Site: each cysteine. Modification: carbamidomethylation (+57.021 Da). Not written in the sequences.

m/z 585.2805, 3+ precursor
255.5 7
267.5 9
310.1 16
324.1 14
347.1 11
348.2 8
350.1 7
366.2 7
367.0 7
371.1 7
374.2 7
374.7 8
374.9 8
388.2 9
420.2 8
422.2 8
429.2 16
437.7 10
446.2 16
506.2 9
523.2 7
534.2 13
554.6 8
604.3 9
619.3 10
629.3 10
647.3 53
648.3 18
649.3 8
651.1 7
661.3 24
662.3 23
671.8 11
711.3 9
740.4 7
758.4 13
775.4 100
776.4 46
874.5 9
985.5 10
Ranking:
* GGGGGGGGGNFRGGGRGGFGR with an M+3 precursor, probability 0.40
* HDCPVCLPLKNASDK, probability 0.10
* GGGGGGGGGN[+0.9840]FRGGGRGGFGR with an M+2 precursor, probability 0.05
* other, probability 0.45
Peak assignments (first sequence): 775.4 = b11 | 647.3 = y13²⁺ | 776.4 = b11 M+1 | 429.2 = a8 | 619.3 = y12²⁺ | 388.2 = b11²⁺ | 523.2 = b14²⁺

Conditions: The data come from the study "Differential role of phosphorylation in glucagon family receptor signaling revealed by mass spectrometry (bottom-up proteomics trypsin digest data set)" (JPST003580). Material from Homo sapiens was analysed. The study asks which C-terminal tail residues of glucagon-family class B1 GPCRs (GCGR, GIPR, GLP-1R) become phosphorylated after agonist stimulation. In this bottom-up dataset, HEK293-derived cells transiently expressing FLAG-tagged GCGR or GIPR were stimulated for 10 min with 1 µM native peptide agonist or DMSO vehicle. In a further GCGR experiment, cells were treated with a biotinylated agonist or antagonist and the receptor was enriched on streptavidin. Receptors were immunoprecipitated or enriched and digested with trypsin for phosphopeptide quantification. Sample conditions: strain: FreeStyle 293-F; material: cells; treatment: vehicle (DMSO); time: 10 min. The proteins underwent trypsin digestion. Fragment tolerance: 0.5 m/z.